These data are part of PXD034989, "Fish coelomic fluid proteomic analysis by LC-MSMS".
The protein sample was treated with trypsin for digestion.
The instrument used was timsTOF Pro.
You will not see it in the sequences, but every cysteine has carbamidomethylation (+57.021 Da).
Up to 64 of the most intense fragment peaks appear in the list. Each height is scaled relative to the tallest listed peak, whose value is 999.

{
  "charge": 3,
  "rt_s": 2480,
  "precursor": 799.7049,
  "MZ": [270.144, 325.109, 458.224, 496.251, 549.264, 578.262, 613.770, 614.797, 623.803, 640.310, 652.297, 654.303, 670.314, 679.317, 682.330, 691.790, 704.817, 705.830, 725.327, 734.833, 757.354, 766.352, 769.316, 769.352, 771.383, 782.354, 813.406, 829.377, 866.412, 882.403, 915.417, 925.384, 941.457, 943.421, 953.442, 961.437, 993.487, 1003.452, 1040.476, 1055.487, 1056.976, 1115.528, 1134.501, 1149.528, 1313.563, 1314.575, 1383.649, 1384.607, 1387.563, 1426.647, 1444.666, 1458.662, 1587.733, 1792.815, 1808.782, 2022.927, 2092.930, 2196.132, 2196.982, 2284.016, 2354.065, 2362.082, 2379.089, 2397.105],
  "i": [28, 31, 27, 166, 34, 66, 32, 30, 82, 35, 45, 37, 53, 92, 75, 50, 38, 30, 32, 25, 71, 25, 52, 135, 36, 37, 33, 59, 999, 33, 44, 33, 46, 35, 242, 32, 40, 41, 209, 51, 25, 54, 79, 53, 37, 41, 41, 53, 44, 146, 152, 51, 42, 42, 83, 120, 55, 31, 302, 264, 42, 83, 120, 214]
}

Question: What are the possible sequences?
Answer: LSSSTISHQSSGGQSSPSWFSSR
Chance of being right: 0.99

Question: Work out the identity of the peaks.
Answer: y7 (866.412), y21 (2196.982), y22 (2284.016), y8 (953.442), precursor (2397.105), y9 (1040.476), y4 (496.251), b15 (1444.666), b15-H2O (1426.647), y6 (769.352), y19 (2022.927), b14^2 (679.317), y17 (1808.782), y5 (682.330), b16-H2O^2 (757.354), b12-NH3^2 (578.262), y20-NH3 (2092.930), b11 (1115.528), b14-H2O^2 (670.314), y20^2 (1055.487), b9 (941.457), y19-NH3^2 (1003.452), b11-H2O^2 (549.264), b8 (813.406), y18^2 (961.437), b3-H2O (270.144), b5-H2O (458.224), b16^2 (766.352)

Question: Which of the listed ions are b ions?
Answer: b8, b9, b11, b14, b15 and b16.

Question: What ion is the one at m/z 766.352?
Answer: The signal at m/z 766.352 corresponds to b16^2, namely the first 16 residues (LSSSTISHQSSGGQSS), charge 2+.

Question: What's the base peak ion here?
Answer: mz=866.412; ion=y7; description=the last 7 residues (PSWFSSR), charge 1+